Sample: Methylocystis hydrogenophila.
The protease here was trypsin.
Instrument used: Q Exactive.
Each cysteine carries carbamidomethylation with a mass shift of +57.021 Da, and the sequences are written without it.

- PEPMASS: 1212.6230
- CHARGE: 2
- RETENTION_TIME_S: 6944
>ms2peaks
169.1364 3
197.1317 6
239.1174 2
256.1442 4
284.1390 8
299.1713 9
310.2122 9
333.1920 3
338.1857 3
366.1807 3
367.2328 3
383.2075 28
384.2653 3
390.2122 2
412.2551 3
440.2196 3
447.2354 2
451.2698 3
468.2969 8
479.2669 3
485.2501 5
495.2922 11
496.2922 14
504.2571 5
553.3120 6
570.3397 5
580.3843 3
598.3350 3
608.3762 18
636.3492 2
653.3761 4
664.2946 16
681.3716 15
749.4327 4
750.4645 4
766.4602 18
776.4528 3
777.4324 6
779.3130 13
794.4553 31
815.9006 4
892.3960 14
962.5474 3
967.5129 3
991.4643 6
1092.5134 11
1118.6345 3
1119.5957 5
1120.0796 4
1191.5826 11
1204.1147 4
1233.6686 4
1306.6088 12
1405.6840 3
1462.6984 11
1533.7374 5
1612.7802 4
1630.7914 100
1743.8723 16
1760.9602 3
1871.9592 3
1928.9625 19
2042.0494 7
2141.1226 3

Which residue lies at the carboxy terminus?
Lysine, K.

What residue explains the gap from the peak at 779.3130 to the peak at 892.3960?
The gap equals 113.0830 and corresponds to leucine or isoleucine (L/I), which has a residue mass of 113.0841.

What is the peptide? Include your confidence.
WPVIGQLPAGVDVTVLDCGGGWK (confident)

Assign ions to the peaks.
- 333.1920: y2
- 390.2122: y3
- 447.2354: y4
- 504.2571: y5
- 779.3130: y7
- 892.3960: y8
- 991.4643: y9
- 1092.5134: y10
- 1191.5826: y11
- 1306.6088: y12
- 1405.6840: y13
- 1462.6984: y14
- 1533.7374: y15
- 1630.7914: y16
- 815.9006: y16^2
- 1743.8723: y17
- 1928.9625: y19
- 2042.0494: y20
- 2141.1226: y21
- 284.1390: b2
- 383.2075: b3
- 496.2922: b4
- 553.3120: b5
- 681.3716: b6
- 794.4553: b7
- 962.5474: b9
- 1118.6345: b11
- 1233.6686: b12
- 1760.9602: b17
- 1612.7802: y16-18
- 776.4528: b7-18
- 777.4324: b7-17
- 256.1442: a2
- 468.2969: a4
- 653.3761: a6
- 766.4602: a7
- 1204.1147: precursor-17^2
- 299.1713: internal IGQ
- 310.2122: internal PVI
- 367.2328: internal PVIG
- 412.2551: internal IGQL
- 495.2922: internal PVIGQ
- 608.3762: internal PVIGQL

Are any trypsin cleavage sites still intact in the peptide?
None.

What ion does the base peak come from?
Assignment for m/z 1630.7914: y16, i.e. the last 16 residues (PAGVDVTVLDCGGGWK), charge 1+.

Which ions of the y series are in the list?
y2, y3, y4, y5, y7, y8, y9, y10, y11, y12, y13, y14, y15, y16, y17, y19, y20 and y21.

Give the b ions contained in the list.
b2, b3, b4, b5, b6, b7, b9, b11, b12 and b17.